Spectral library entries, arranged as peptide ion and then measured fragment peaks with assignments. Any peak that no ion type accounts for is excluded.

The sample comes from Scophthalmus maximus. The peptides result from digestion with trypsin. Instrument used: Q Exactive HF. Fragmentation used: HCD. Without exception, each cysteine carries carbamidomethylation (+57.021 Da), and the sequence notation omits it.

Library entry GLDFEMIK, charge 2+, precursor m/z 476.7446
[120.081,100] (immonium F),
[129.103,4] (y1-H2O),
[130.086,4] (y1-NH3),
[143.118,74] (a2),
[147.113,8] (y1),
[171.113,16] (b2),
[260.197,6] (y2),
[391.237,4] (y3),
[392.145,14] (int DFE),
[408.157,2] (int FEM),
[520.280,5] (y4),
[523.186,7] (int DFEM),
[667.348,10] (y5),
[782.374,40] (y6)
Assignment confidence: firm

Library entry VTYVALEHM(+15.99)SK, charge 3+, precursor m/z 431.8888
[129.102,68] (y1-H2O),
[130.086,53] (y1-NH3),
[136.076,69] (immonium Y),
[147.113,100] (y1),
[173.129,62] (a2),
[201.124,45] (b2),
[760.363,29] (y6),
[767.407,28] (y7-CH4SO),
[831.403,68] (y7),
[930.473,28] (y8)
Assignment confidence: firm